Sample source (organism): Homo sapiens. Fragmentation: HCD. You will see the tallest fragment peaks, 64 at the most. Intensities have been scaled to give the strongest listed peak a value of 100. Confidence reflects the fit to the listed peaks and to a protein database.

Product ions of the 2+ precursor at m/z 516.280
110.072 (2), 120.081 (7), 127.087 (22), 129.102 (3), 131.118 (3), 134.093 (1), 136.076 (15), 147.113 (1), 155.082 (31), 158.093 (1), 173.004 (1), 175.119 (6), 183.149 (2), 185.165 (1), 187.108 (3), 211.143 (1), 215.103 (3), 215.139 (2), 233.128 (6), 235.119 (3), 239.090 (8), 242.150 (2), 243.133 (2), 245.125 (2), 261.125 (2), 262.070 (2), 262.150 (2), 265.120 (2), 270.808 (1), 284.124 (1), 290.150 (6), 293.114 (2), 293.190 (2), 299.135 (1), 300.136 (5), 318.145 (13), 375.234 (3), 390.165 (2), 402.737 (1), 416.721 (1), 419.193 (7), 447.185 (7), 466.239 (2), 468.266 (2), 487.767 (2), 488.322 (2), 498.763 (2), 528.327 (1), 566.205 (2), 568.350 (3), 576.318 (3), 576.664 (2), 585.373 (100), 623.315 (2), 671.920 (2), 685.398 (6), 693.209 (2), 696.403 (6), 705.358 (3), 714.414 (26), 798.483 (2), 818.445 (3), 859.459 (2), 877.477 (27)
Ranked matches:
  GPYEPLLSR, probability 99%
Mods: none; Formula: C47H74N12O14; Intensity explained: 79%; Bond coverage: 8 of 8; From protein: Reticulophagy regulator 3 (RETREG3, Q86VR2); Taxon: Homo sapiens; Precursor neutral mass: 1030.545 Da; Order taken from the database: none
Ions assigned:
110.072 2 n/a
120.081 7 n/a
127.087 22 a2+
129.102 3 n/a
131.118 3 n/a
134.093 1 n/a
136.076 15 imm. Y
147.113 1 n/a
155.082 31 b2+
158.093 1 y1-NH3+
173.004 1 n/a
175.119 6 y1+
183.149 2 int PL-CO
185.165 1 n/a
187.108 3 n/a
211.143 1 int PL
215.103 3 n/a
215.139 2 n/a
233.128 6 int PY-CO
235.119 3 n/a
239.090 8 n/a
242.150 2 n/a
243.133 2 n/a
245.125 2 y2-NH3+
261.125 2 int PY
262.070 2 n/a
262.150 2 y2+
265.120 2 int YE-CO
270.808 1 n/a
284.124 1 n/a
290.150 6 a3+
293.114 2 int YE
293.190 2 y5++
299.135 1 n/a
300.136 5 b3-H2O+
318.145 13 b3+
375.234 3 y3+
390.165 2 int PYE
402.737 1 n/a
416.721 1 n/a
419.193 7 a4+
447.185 7 b4+
466.239 2 n/a
468.266 2 n/a
487.767 2 y8++
488.322 2 y4+
498.763 2 n/a
528.327 1 n/a
566.205 2 n/a
568.350 3 y5-NH3+
576.318 3 n/a
576.664 2 n/a
585.373 100 y5+
623.315 2 n/a
671.920 2 n/a
685.398 6 n/a
693.209 2 n/a
696.403 6 y6-H2O+
705.358 3 n/a
714.414 26 y6+
798.483 2 n/a
818.445 3 n/a
859.459 2 y7-H2O+
877.477 27 y7+